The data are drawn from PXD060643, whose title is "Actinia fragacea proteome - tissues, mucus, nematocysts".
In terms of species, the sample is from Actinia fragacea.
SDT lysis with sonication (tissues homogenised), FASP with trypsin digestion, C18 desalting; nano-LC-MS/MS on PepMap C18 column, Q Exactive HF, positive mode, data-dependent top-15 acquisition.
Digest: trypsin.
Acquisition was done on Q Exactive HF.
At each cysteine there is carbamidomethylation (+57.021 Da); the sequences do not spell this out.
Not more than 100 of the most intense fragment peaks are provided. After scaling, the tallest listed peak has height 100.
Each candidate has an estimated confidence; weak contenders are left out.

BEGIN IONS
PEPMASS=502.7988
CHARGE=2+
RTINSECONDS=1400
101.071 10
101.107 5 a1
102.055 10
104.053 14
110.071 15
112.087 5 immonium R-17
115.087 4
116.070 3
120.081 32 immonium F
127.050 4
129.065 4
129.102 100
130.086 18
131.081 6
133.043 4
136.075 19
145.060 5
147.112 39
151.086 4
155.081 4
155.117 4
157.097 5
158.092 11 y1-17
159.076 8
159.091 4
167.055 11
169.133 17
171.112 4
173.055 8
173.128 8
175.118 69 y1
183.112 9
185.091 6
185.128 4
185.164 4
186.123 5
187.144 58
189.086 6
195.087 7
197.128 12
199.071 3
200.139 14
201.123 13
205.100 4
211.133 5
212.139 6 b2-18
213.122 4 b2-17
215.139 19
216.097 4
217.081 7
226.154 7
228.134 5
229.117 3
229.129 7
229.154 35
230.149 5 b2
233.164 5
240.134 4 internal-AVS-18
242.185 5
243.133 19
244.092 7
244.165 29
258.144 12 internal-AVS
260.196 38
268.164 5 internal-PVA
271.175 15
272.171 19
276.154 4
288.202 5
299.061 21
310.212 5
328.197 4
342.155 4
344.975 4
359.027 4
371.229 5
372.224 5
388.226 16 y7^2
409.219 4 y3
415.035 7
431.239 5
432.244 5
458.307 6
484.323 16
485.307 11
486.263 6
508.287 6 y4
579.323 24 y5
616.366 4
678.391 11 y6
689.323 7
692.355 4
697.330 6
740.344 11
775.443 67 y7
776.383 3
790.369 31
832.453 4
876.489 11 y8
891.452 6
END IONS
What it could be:
#1 KTPVAVSFR: 0.99
Modifications: none | Molecular formula: C46H77N13O12 | Protein: Hypoxia up-regulated protein 1 (LOC116293091, A0A6P8HUR4) | Measured neutral mass: 1003.583 Da | Order not fixed by the main ion series: S7-F8